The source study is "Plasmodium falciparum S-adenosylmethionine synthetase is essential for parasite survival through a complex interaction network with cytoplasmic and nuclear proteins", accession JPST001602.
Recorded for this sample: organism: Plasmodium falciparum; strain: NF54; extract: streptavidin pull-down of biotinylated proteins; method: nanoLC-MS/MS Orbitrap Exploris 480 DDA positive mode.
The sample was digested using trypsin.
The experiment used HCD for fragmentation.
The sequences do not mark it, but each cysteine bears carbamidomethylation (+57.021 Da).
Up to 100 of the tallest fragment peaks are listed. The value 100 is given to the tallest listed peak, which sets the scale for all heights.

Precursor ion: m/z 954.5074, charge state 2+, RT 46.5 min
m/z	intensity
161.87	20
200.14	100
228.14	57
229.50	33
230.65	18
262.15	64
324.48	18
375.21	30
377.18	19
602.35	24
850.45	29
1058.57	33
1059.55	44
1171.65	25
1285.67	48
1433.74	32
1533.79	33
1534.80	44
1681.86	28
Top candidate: NIFTFNLNLNDILNSR, probability 0.45; NIFTFNLNLNDIINSR, probability 0.45
Leucine and isoleucine cannot be told apart here.
Observed mass: 1907.000 Da
Peak labels, assuming the first:
m/z 200.14: a2
m/z 228.14: b2
m/z 262.15: y2
m/z 375.21: b3
m/z 602.35: y5
m/z 850.45: b7
m/z 1058.57: y9
m/z 1059.55: b9-18
m/z 1171.65: y10
m/z 1285.67: y11
m/z 1533.79: y13
m/z 1534.80: y13 isotope